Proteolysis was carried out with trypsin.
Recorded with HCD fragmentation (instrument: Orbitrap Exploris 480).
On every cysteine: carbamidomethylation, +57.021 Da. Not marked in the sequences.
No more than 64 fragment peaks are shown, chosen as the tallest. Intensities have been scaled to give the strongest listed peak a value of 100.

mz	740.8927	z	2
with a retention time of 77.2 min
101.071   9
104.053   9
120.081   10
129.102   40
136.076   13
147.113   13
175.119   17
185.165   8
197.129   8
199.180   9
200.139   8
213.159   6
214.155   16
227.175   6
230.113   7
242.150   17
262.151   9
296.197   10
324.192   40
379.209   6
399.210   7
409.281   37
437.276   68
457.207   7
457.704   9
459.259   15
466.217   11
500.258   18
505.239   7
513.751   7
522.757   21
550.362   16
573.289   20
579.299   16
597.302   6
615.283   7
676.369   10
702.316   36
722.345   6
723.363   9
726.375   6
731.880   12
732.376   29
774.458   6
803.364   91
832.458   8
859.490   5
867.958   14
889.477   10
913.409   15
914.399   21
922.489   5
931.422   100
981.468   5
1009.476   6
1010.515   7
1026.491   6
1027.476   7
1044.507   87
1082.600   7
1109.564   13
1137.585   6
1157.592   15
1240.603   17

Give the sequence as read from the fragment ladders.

With m/z 740.8927 and charge 2+, the precursor has a neutral mass of 1479.771 Da.

y series, C-terminal residue first, counted from water plus a proton (19.018):
y1 175.119: +156.101 = R
y2 262.151: +87.032 = S
y3 399.210: +137.059 = H
y4 500.258: +101.048 = T
y5 615.283: +115.025 = D
y6 702.316: +87.033 = S
y7 803.364: +101.048 = T
y8 931.422: +128.058 = Q
y9 1044.507: +113.085 = L/I
y10 1157.592: +113.085 = L/I
Gap between the last y ion and the whole peptide (MH+): 323.19 = a gap, not read here

The b ladder begins at 1.007 (a proton) and is read from the N-terminus:
b(n) 324.192: +323.185 = a gap, not read here
b(n) 437.276: +113.084 = L/I
b(n) 550.362: +113.086 = L/I

These singly charged ions give only part of the sequence: (323.185 Da)LLQTSDTHSR. Leu and Ile weigh the same, so both are written L.

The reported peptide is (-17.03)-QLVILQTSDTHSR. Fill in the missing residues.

- (-17.03)-QLV: calculated 323.185, observed 323.185
Its calculated mass is 1479.768 Da, and the precursor gives 1479.771.

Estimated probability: 99%
Assigned peaks: 101.07 [Imm-Q], 175.12 [y1+], 185.17 [internal LV-CO], 197.13 [a2+], 199.18 [internal IL-CO], 213.16 [internal LV], 214.16 [internal LQ-CO], 227.18 [internal IL], 230.11 [internal QT], 242.15 [internal LQ], 262.15 [y2+], 296.20 [a3+], 324.19 [b3+], 399.21 [y3+], 409.28 [a4+], 437.28 [b4+], 457.21 [y8-H2O++], 457.70 [y8-NH3++], 466.22 [y8++], 500.26 [y4+], 513.75 [y9-H2O++], 522.76 [y9++], 550.36 [b5+], 579.30 [y10++], 615.28 [y5+], 676.37 [y12-H2O++], 702.32 [y6+], 731.88 [prec-H2O++], 732.38 [prec-NH3++], 803.36 [y7+], 913.41 [y8-H2O+], 914.40 [y8-NH3+], 931.42 [y8+], 1026.49 [y9-H2O+], 1027.48 [y9-NH3+], 1044.51 [y9+], 1157.59 [y10+]